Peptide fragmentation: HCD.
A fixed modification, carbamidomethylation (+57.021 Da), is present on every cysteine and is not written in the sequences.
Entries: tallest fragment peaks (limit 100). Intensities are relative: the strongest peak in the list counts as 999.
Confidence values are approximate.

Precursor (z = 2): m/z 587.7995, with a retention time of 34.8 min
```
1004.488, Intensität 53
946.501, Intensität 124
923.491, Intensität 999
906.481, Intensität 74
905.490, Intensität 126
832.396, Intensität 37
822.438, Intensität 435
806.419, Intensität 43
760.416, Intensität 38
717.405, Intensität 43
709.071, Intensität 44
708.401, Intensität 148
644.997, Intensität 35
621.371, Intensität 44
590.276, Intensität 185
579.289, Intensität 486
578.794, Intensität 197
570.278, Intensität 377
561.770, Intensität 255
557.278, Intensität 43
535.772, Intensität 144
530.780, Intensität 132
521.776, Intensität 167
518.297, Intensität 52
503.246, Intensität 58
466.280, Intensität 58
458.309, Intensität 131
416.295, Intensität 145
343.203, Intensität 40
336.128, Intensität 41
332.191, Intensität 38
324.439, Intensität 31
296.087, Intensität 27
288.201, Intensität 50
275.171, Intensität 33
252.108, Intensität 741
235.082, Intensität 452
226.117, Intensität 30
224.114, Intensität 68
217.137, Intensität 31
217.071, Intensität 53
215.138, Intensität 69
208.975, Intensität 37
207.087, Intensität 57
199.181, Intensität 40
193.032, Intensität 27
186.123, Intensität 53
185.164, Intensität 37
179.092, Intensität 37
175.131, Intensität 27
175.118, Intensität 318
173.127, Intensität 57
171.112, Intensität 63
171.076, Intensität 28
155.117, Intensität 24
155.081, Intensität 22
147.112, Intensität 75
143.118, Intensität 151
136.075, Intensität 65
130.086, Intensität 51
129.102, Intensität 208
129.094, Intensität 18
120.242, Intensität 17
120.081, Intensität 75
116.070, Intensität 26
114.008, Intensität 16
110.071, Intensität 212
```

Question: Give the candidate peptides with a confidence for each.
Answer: NHTNSYGIIR
Probability correct: 99%

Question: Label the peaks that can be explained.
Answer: 110.071 -> Imm-H; 136.075 -> Imm-Y; 143.118 -> GI-CO internal; 171.112 -> GI internal; 175.118 -> y1; 224.114 -> a2; 235.082 -> b2-NH3; 252.108 -> b2; 288.201 -> y2; 336.128 -> b3-NH3; 458.309 -> y4; 521.776 -> y9-H2O++; 530.780 -> y9++; 578.794 -> precursor-H2O++; 579.289 -> precursor-NH3++; 621.371 -> y5; 708.401 -> y6; 822.438 -> y7; 905.490 -> y8-H2O; 923.491 -> y8

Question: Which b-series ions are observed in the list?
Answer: b2.